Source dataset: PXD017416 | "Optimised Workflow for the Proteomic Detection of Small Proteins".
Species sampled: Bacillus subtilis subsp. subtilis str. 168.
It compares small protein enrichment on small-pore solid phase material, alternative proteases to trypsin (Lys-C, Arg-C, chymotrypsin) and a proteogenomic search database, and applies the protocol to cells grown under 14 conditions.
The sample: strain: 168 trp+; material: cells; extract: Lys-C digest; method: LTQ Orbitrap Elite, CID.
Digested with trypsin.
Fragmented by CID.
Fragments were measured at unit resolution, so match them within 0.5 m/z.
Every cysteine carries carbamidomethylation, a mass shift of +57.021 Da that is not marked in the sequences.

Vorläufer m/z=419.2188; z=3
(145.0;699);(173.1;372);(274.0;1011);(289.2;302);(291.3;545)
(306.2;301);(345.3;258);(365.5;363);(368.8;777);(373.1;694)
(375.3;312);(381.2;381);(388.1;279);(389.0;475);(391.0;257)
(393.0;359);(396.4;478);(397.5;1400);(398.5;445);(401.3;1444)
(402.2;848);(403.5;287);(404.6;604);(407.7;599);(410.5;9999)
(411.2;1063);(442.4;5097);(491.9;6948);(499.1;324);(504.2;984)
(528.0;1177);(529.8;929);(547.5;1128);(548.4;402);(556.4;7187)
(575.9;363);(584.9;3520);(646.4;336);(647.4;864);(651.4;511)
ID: SGEVFRAQAYK
Estimated probability: 99%
Competing matches: none found
Molecular formula: C56H86N16O17
Mass error: -0.9 ppm
Explained intensity: 51%
Cleavages seen: 6 of 10
Source protein: 5-dehydro-2-deoxygluconokinase (iolC, P42414)
Location: 250-260
Taxon: Bacillus subtilis
Residues whose order the peaks leave open: R6-Q8, A9-K11
Matched peaks:
b2 145.0
b3 274.0
y6^2 368.8
b4 373.1
y3 381.2
y7^2 442.4
y8^2 491.9
y9-H2O^2 547.5
y9^2 556.4
y10^2 584.9